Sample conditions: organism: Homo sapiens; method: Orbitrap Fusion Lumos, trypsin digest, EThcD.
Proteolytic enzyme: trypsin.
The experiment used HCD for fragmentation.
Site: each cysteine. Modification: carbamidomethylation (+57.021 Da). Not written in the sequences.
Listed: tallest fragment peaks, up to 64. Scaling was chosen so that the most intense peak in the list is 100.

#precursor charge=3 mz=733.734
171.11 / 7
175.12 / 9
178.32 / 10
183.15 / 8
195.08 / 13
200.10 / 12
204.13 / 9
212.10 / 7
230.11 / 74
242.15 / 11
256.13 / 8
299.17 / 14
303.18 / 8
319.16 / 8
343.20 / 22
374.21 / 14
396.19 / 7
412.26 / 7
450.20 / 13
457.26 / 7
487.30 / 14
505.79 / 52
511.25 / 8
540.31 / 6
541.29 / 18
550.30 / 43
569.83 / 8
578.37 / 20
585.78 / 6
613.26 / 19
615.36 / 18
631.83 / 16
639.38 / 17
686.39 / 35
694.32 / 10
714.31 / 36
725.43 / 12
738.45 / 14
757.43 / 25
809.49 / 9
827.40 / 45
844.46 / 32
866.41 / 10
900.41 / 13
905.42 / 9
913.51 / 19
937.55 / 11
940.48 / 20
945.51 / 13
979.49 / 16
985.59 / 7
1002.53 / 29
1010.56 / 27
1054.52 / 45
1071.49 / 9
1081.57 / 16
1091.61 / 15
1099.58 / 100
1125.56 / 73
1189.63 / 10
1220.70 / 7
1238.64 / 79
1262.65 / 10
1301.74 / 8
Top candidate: GILQQVVAQYPGTSAAQLAQR
Estimated confidence: very strong
Lower-ranked matches: none
Mods: none | Monoisotopic mass: 2198.1808 Da | Intensity explained: 39% | Backbone bonds with an ion: 18 of 20 | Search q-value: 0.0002 | Precursor neutral mass: 2198.180 Da | Residues whose order the peaks leave open: G1-I2, L3-Q4
Assignments: 1099.58 -> y11, 550.30 -> y11++, 686.39 -> y6, 844.46 -> y8, 1002.53 -> y10, 757.43 -> y7, 615.36 -> y5, 541.29 -> y11-H2O++, 639.38 -> b6, 1081.57 -> y11-H2O, 631.83 -> y12++, 299.17 -> int. VAQ, 487.30 -> y4, 374.21 -> y3, 738.45 -> b7, 945.51 -> y9, 937.55 -> b9, 1262.65 -> y12, 809.49 -> b8, 175.12 -> y1, 256.13 -> int. PGT, 303.18 -> y2, 412.26 -> b4, 171.11 -> b2, 540.31 -> b5
Probable second peptide in the scan: TQLANLLTYMDGK, charge 2, m/z 734.38; its peaks: 204.13 -> y2, 230.11 -> b2, 319.16 -> y3, 343.20 -> b3, 450.20 -> y4, 613.26 -> y5, 714.31 -> y6, 827.40 -> y7, 940.48 -> y8, 1054.52 -> y9, 1125.56 -> y10, 1238.64 -> y11